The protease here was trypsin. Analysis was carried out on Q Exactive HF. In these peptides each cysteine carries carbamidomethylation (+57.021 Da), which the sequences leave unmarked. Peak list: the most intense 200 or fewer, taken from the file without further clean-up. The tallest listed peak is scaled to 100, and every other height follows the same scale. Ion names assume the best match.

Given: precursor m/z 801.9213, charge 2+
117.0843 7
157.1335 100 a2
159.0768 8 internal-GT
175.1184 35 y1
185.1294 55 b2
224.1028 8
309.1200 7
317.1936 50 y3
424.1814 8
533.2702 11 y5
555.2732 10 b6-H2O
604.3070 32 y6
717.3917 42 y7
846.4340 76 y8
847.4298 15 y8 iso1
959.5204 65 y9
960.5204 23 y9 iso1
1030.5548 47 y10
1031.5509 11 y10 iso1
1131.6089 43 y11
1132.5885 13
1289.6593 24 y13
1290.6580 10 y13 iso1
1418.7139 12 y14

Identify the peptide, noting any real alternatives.
ALEGTTAIELATDAAR
Conf.: 99%
Next best: none found

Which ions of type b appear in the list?
b2.